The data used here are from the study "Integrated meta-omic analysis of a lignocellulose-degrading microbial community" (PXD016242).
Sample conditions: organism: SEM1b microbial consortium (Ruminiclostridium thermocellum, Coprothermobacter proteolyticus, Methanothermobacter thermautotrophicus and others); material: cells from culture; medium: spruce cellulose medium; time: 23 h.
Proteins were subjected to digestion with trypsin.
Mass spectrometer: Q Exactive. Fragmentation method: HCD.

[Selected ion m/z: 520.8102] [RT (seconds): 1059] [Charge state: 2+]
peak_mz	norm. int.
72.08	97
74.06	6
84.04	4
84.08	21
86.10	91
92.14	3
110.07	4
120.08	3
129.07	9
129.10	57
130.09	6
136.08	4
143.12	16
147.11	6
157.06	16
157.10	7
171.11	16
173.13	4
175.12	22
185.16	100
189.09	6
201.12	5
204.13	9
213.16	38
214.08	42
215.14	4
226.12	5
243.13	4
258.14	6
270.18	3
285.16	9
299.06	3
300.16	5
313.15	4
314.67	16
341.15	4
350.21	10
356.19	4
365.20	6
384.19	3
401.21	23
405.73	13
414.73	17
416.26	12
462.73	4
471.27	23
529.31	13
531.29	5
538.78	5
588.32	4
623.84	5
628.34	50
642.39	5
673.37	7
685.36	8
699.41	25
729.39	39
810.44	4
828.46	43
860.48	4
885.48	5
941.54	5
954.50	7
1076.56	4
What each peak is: y1+ at 175.12; y3+ at 401.21; y4+ at 529.31; y5+ at 642.39; y6+ at 699.41; y6++ at 350.21; y7+ at 828.46; y7++ at 414.73; y8+ at 941.54; y8++ at 471.27; b2+ at 213.16; y3-NH3+ at 384.19; y7-H2O+ at 810.44; y7-H2O++ at 405.73; a2+ at 185.16; internal GL-CO at 143.12; internal GL at 171.11; internal LE-CO at 215.14; internal LE at 243.13; internal LEG at 300.16; imm(V) at 72.08; imm(E-H2O) at 84.04; imm(K-NH3) at 84.08; imm(L/I) at 86.10
Call: VLEGLKPER (confidence 99%)
Mods: none
Molecular formula: C46H81N13O14
Explained intensity: 60%
Cleavages seen: 7 of 8
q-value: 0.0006
Organism: Tepidimicrobium xylanilyticum
Neutral mass: 1039.606 Da